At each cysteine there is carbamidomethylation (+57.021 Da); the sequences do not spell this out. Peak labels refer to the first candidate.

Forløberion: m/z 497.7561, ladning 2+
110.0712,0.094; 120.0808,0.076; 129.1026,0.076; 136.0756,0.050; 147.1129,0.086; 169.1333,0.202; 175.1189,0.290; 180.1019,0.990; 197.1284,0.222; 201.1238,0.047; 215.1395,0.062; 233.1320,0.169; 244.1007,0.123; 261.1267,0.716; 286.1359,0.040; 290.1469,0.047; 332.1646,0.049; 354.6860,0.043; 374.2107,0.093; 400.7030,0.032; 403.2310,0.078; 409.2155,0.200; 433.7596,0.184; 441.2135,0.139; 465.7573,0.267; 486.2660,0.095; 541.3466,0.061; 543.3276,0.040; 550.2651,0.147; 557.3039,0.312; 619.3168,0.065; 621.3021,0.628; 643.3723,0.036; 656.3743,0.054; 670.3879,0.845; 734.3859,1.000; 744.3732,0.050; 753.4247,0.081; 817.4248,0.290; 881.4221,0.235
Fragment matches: {"y1": 175.1189, "b2-CH4SO": 197.1284, "a2": 233.1320, "b2": 261.1267, "y2": 290.1469, "internal M(ox)IA": 332.1646, "b3": 374.2107, "y3": 403.2310, "y7-CH4SO(2+)": 409.2155, "y7(2+)": 441.2135, "p-CH4SO(2+)": 465.7573, "y4-CH4SO": 486.2660, "y4": 550.2651, "y5-CH4SO": 557.3039, "y5": 621.3021, "y6-CH4SO": 670.3879, "y6": 734.3859, "y7-CH4SO": 817.4248, "y7": 881.4221}
Interpretation: IM(ox)IAM(ox)LDR [0.99]
Mods: oxidation on M2 and oxidation on M5
Formula: C41H75N11O13S2
Error: -1.1 ppm
Matched intensity: 70%
Backbone bonds with an ion: 7 of 7
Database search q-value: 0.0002

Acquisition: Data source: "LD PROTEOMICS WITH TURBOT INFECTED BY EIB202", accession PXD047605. organism=Scophthalmus maximus. Sample details: material: liver lipid droplets; time: 48 hours post-injection; treatment: PBS injection (control). Proteins were cut into peptides with trypsin. Fragmentation was carried out by HCD, with Q Exactive HF as the instrument.